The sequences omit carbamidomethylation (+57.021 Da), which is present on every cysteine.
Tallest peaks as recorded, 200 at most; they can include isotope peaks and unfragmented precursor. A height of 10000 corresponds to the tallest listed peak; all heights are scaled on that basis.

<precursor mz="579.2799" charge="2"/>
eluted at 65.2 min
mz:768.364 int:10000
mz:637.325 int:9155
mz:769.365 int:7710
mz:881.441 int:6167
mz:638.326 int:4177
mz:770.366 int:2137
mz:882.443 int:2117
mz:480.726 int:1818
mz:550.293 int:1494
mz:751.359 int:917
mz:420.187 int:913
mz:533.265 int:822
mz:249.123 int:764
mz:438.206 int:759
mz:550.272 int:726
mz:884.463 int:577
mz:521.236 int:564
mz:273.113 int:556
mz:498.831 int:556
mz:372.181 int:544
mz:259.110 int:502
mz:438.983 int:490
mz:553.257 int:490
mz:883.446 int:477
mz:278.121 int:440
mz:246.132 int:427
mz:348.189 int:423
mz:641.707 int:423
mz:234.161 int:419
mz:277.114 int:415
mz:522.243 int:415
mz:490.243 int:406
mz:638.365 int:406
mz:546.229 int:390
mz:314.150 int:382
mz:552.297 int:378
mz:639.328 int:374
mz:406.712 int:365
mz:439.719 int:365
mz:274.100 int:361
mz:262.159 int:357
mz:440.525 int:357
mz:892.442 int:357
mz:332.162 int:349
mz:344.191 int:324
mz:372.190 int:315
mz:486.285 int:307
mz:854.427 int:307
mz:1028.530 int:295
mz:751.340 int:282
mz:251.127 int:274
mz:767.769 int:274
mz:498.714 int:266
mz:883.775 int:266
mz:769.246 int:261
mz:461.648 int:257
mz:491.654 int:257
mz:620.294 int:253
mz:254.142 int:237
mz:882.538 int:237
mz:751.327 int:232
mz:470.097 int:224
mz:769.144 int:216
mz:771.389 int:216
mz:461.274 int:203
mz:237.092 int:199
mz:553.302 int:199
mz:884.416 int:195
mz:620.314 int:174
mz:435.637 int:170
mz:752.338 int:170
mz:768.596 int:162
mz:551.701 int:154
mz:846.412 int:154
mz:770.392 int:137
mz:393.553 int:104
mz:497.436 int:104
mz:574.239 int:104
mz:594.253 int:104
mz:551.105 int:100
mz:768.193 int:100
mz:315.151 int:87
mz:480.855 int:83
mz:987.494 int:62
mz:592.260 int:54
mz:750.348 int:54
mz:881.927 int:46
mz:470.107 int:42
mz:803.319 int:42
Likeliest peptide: EFIMSLFDR, probability 99%
Chemical formula: C53H80N12O15S | Precursor mass error: -11.6 ppm | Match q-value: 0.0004 | Neutral mass: 1156.545 Da
Marked peaks: 249.123 is a2 | 259.110 is b2-H2O | 273.113 is y2-NH3 | 277.114 is b2 | 314.150 is internal IMS-H2O | 315.151 is internal IMS-H2O isotope | 332.162 is internal IMS | 348.189 is internal SLF | 372.190 is b3-H2O | 420.187 is y3-NH3 | 521.236 is b4 | 533.265 is y4-NH3 | 550.293 is y4 | 620.314 is y5-NH3 | 637.325 is y5 | 638.326 is y5 isotope | 639.328 is y5 2nd isotope | 750.348 is y6-H2O | 751.340 is y6-NH3 | 752.338 is y6-NH3 isotope | 768.364 is y6 | 881.441 is y7 | 882.443 is y7 isotope | 883.446 is y7 2nd isotope | 1028.530 is y8

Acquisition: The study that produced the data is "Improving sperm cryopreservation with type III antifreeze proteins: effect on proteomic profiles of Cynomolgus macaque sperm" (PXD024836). The sample: organism: Macaca fascicularis; material: sperm. Peptides were generated by digestion with trypsin. The instrument used was timsTOF Pro.